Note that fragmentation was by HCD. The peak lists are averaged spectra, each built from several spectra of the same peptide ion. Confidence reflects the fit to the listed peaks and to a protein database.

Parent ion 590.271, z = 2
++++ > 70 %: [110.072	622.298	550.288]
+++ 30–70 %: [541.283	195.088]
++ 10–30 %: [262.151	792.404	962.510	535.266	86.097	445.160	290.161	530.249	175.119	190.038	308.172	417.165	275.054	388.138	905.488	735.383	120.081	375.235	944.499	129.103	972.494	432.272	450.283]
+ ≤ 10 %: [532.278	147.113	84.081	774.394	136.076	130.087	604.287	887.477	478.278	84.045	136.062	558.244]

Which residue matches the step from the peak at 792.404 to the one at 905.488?
Peak-to-peak difference 113.084; matches leucine or isoleucine (L/I), residue mass 113.084.

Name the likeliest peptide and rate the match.
1) H[Phospho]GLGISC[Carbamidomethyl]LSR | 99%

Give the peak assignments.
86.10 [imm. L/I] | 110.07 [imm. H] | 175.12 [y1] | 190.04 [a1] | 262.15 [y2] | 275.05 [b2] | 375.24 [y3] | 388.14 [b3] | 417.17 [a4] | 445.16 [b4] | 530.25 [a5] | 535.27 [y4] | 541.28 [prec-H3PO4^2] | 558.24 [b5] | 604.29 [y5-H2O] | 622.30 [y5] | 735.38 [y6] | 774.39 [y7-H2O] | 792.40 [y7] | 887.48 [y8-H2O] | 905.49 [y8] | 944.50 [y9-H2O] | 962.51 [y9]

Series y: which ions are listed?
y1, y2, y3, y4, y5, y6, y7, y8 and y9.

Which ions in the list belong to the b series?
b2, b3, b4 and b5.

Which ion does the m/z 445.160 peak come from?
Ion b4 is the peak at m/z 445.160: the first 4 residues (HGLG), charge 1+.